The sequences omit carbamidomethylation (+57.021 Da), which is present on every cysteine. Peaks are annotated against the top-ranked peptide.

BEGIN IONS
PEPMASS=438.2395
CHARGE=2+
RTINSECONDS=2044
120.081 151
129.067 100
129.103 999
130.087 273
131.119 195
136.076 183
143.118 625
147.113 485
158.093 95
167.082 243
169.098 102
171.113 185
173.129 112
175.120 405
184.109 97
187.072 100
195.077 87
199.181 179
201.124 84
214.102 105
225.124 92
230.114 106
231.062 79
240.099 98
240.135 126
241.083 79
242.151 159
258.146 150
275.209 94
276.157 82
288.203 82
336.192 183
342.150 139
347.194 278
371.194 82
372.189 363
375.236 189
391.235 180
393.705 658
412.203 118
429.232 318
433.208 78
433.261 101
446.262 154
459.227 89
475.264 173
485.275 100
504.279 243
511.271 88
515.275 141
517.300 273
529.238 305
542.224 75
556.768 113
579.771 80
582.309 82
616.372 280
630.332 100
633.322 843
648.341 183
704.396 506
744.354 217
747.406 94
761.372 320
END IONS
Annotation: y(1) 147.11, y(2) 276.16, y(3) 347.19, y(4) 446.26, y(5) 517.30, y(6) 616.37, y(7) 747.41, y(1)-H2O 129.10, y(1)-NH3 130.09, y(2)-H2O 258.15, b(3)-NH3 342.15, b(4)-H2O 412.20, b(5)-H2O 511.27, b(6)-H2O 582.31, precursor-H2O²⁺ 429.23, int. AVA 242.15, int. AVAE 371.19
Rank 1: QMVAVAEK - almost certain, 99%
Modified residues: none
Formula: C37H66N10O12S
Mass error: +7.1 ppm
Share of listed intensity explained: 31%
Protein match: Thrombospondin-3 (THBS3, P49746)
Organism: Homo sapiens
Neutral mass: 874.464 Da

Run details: In terms of species, the sample is from Homo sapiens. Conditions of this sample: strain: A375 melanoma cell line; material: cells; extract: streptavidin enrichment of biotinylated proteins. The protease here was trypsin. Data were collected with HCD fragmentation on Q Exactive.